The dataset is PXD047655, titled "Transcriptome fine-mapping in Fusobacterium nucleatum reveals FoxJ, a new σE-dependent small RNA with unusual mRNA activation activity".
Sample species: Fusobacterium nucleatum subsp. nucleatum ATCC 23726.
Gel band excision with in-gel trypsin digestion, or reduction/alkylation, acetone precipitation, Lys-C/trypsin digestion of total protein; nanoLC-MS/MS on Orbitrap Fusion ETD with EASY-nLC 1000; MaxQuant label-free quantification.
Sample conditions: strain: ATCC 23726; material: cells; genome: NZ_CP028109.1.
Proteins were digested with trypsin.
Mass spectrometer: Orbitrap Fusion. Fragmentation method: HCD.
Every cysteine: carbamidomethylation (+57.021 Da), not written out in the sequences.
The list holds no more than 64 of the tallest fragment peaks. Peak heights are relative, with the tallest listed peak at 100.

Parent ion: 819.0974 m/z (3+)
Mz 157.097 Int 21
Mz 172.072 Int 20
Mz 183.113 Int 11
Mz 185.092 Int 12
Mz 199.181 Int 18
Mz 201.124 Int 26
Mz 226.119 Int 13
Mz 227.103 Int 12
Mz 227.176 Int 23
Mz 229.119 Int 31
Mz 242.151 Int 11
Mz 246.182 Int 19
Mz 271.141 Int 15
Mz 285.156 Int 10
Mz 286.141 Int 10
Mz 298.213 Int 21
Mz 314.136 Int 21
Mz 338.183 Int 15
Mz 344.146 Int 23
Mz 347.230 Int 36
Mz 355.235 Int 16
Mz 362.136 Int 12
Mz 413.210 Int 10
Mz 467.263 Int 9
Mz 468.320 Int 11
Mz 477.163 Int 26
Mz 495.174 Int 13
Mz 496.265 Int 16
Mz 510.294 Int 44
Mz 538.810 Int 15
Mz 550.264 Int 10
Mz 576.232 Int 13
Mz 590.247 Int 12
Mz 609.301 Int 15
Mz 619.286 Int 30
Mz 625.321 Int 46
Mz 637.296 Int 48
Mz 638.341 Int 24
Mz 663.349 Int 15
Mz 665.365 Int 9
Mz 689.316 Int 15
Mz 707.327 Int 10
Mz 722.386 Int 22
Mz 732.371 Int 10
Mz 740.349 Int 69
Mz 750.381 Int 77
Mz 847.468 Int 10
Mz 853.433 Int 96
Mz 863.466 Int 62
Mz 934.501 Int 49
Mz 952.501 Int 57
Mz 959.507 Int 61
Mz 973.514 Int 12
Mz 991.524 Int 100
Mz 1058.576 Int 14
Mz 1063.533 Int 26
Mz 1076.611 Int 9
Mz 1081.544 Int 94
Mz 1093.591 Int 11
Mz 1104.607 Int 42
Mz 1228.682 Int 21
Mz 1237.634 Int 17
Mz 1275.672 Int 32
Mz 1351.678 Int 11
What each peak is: 246.182 = y2+ +VK, 347.230 = y3+ +T, 510.294 = y4+ +Y, 625.321 = y5+ +D, 740.349 = y6+ +D, 853.433 = y7+ +L, 952.501 = y8+ +V, 1081.544 = y9+ +E, 1237.634 = y11+ +GV, 1351.678 = y12+ +N, 185.092 = b2+ +SP, 314.136 = b3+ +E, 637.296 = b6+ +VSH, 750.381 = b7+ +I, 863.466 = b8+ +L, 934.501 = b9+ +A, 991.524 = b10+ +G, 496.265 = b10++, 1104.607 = b11+ +I, 1275.672 = b13+ +NG, 638.341 = b13++, 1063.533 = y9-H2O+, 619.286 = b6-H2O+, 732.371 = b7-H2O+, 157.097 = a2+, 286.141 = a3+, 609.301 = a6+, 722.386 = a7+, 1076.611 = a11+, 172.072 = internal-NG, 183.113 = internal-TV-H2O, 199.181 = internal-IL-CO, 201.124 = internal-TV, 227.103 = internal-PE, 227.176 = internal-IL, 229.119 = internal-EV, 242.151 = internal-LAG, 271.141 = internal-NGV, 285.156 = internal-GIN, 298.213 = internal-ILA, 338.183 = internal-SHI, 344.146 = internal-LDD, 355.235 = internal-ILAG, 495.174 = internal-DDYT, 550.264 = internal-PEVSH, 663.349 = internal-PEVSHI
Peptide call: SPEVSHILAGINGVEVLDDYTVK - almost certain
Modifications: none; Elemental formula: C109H175N27O37; Monoisotopic mass: 2454.2642 Da; Mass error: +2.5 ppm; Matched intensity: 83%; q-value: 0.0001; Protein match: ABC transporter, substrate-binding protein, family 5 (oppA3, D5RBV3); Residues whose order the peaks leave open: S1-P2, V4-H6, V22-K23